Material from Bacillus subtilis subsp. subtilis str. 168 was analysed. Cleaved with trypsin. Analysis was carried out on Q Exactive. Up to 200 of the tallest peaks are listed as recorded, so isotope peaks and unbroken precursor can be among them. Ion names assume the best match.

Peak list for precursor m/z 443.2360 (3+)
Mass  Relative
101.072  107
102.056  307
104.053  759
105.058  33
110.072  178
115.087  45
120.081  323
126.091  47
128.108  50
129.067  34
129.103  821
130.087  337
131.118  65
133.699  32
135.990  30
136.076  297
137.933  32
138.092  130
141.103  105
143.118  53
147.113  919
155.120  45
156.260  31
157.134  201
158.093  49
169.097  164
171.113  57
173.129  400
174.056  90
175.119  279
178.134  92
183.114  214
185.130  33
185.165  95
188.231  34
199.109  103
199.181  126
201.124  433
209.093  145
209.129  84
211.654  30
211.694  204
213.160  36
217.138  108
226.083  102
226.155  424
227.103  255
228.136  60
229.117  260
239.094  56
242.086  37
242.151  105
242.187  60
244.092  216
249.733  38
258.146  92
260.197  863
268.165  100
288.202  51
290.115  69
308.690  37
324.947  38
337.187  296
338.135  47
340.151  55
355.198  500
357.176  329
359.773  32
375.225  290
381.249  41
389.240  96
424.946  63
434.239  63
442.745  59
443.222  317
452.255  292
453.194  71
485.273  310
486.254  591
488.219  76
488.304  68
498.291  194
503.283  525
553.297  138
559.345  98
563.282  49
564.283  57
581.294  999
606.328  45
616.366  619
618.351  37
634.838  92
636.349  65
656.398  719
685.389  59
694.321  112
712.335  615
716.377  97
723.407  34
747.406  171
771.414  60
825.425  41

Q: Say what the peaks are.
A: 147.11 y1, 260.20 y2, 375.23 y3, 503.28 y4, 616.37 y5, 308.69 y5++, 747.41 y6, 226.16 b2, 355.20 b3, 452.26 b4, 581.29 b5, 712.34 b6, 825.43 b7, 129.10 y1-H2O, 130.09 y1-NH3, 242.19 y2-H2O, 485.27 y4-H2O, 486.25 y4-NH3, 209.13 b2-NH3, 337.19 b3-H2O, 169.10 b3-H2O++, 434.24 b4-H2O, 563.28 b5-H2O, 694.32 b6-H2O, 553.30 a5, 199.11 PE-CO internal, 201.12 DL-CO internal, 209.09 PE-H2O internal, 227.10 PE internal, 229.12 DL internal, 242.15 LQ internal, 244.09 QD internal, 357.18 LQD internal, 488.22 MLQD internal, 101.07 imm. Q, 102.06 imm. E, 104.05 imm. M, 105.06 imm. M isotope

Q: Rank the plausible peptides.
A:
1. KPEPEMLQDLK - very strong

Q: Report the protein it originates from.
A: Coproporphyrin III ferrochelatase (cpfC, P32396), residues 34 to 44.

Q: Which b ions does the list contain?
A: b2, b3, b4, b5, b6 and b7.

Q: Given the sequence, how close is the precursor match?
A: Calculation gives m/z 443.2357, hence an error of +0.6 ppm.

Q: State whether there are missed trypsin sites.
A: Zero missed sites.